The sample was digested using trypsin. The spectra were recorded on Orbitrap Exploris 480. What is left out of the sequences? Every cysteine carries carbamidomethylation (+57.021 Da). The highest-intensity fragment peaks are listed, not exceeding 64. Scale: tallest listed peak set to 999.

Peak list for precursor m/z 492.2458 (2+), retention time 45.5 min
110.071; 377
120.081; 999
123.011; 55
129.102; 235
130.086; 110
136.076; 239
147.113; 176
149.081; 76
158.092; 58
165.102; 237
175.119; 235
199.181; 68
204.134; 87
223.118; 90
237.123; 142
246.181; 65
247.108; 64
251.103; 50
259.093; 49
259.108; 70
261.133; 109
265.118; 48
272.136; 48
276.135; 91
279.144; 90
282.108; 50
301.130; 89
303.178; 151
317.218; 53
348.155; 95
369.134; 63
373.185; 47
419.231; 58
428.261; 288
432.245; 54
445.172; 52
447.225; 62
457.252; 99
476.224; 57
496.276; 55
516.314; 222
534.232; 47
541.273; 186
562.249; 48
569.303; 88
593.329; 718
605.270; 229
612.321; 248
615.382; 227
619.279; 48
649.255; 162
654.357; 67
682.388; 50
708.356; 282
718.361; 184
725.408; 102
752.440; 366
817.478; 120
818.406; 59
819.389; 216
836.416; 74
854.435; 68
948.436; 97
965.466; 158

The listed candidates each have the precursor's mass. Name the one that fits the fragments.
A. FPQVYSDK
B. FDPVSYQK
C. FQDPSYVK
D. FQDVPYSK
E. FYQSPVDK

Option C, FQDPSYVK. Count the b and y ions that match: 3 for A, 2 for B, 7 for C, 5 for D and 2 for E.

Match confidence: 99%
Peak annotations: Imm-F = 120.081 | y(1)-H2O = 129.102 | y(1)-NH3 = 130.086 | Imm-Y = 136.076 | y(1) = 147.113 | y(2) = 246.181 | b(2)-NH3 = 259.108 | b(2) = 276.135 | internal-PSY = 348.155 | internal-PSYV = 447.225 | y(4) = 496.276 | y(5) = 593.329 | y(6) = 708.356 | y(7)-H2O = 818.406 | y(7)-NH3 = 819.389 | y(7) = 836.416